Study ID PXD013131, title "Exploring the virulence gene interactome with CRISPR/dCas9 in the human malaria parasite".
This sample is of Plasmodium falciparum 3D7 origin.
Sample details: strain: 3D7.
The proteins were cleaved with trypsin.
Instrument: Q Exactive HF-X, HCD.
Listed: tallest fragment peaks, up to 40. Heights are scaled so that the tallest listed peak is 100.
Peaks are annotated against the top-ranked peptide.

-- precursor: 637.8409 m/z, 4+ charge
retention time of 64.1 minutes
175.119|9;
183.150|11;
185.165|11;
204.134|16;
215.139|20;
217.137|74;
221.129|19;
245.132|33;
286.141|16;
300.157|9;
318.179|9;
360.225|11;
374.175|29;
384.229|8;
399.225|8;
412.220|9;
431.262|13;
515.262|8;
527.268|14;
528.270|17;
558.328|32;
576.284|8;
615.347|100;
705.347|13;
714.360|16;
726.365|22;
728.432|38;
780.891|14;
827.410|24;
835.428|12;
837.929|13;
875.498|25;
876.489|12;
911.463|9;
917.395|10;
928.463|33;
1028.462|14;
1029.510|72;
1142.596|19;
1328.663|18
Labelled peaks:
ion	m/z
y2 +GK	204.134
y4 +GV	360.225
y6 +PT	558.328
y7 +G	615.347
y8 +L	728.432
y9 +F	875.498
b6	576.284
b9 +DPE	917.395
b15 2+	780.891
b10-NH3	1028.462
int. FLG	318.179
int. PTGVG	412.220
Interpretation: AATGM(ox)KDPEKPIGTFLFLGPTGVGK
Match confidence: probable
Other candidates: none
Modified residues: oxidation on M5; Chemical formula: C116H186N28O34S; Precursor mass error: -2.4 ppm; Matched intensity: 34%; Taxon: Plasmodium falciparum; Neutral mass: 2547.334 Da; Order taken from the database: A1-K6, D7-E9, K10-F15, P20-T21, G22-V23, G24-K25